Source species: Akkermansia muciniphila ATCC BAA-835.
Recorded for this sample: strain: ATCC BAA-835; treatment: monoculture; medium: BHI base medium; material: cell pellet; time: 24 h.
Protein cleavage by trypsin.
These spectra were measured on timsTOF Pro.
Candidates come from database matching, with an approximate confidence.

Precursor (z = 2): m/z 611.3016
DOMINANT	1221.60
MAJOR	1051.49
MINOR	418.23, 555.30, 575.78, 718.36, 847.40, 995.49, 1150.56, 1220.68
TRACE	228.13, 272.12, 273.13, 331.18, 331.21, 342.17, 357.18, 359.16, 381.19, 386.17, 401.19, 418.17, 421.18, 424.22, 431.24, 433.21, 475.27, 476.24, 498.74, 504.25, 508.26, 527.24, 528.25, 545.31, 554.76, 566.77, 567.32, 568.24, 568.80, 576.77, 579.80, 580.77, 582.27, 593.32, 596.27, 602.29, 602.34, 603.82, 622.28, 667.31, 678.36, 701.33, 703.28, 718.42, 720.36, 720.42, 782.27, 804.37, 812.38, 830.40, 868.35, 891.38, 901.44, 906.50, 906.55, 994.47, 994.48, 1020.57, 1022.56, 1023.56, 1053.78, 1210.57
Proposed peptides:
1. AVGFEYHSVGR, near certain
Chemical formula: C55H80N16O16; Intensity explained: 74%; Cleavages seen: 8 of 10; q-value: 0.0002; From protein: UDP-glucose 6-dehydrogenase (Amuc_1435, B2UKY4); Residues: 424-434; Protein's organism: Akkermansia muciniphila; Measured neutral mass: 1220.589 Da
Peaks accounted for:
- b3, 228.13
- y3, 331.21
- internal-HSVG, 381.19
- y4, 418.23
- internal-VGFE, 433.21
- b5, 504.25
- y5, 555.30
- y10-H2O++, 566.77
- y10++, 575.78
- precursor-H2O++, 602.29
- b6, 667.31
- y6-NH3, 701.33
- y6, 718.36
- b7, 804.37
- y7, 847.40
- b8, 891.38
- y8, 994.47
- y9, 1051.49
- y10, 1150.56
- precursor, 1221.60